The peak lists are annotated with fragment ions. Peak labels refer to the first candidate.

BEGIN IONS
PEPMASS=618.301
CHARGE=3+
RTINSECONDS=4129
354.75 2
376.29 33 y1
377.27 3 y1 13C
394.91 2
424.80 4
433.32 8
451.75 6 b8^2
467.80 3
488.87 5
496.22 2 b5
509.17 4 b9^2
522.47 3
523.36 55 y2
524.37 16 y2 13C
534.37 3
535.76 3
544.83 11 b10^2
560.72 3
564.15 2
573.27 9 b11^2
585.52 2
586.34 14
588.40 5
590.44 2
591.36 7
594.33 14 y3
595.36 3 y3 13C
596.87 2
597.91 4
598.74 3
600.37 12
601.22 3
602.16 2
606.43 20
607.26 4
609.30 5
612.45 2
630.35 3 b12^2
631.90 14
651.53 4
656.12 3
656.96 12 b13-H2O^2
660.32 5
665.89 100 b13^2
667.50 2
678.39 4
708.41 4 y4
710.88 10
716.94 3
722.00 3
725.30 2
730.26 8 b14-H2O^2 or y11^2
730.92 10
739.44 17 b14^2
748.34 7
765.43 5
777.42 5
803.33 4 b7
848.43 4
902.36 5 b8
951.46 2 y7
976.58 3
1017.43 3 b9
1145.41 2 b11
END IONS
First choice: HDAATC[Carbamidomethyl]FVDAGNAFK[TMT6plex], 0.99
PTMs: carbamidomethylation on C6 and a TMT 6/10/11-plex tag on K15; Theoretical neutral mass: 1851.8777 Da; Cleavages seen: 9 of 14; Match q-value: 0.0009; Protein match: Alpha-soluble NSF attachment protein (NAPA, P54920); Organism: Homo sapiens; Neutral mass: 1851.881 Da

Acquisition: The sample under study is from Homo sapiens. Sample conditions: run type: fraction series; strain: Jurkat; material: cells; health: T-cell acute lymphoblastic leukemia cell line; time: 4 hours; tmt channels: vehicle (DMSO) x3, ALV1 1 µM, ALV2 1 µM; fraction: 2. Protease used: trypsin. Acquisition: CID on Orbitrap Fusion Lumos. Fragment masses are of low resolution, good to about 0.5 m/z.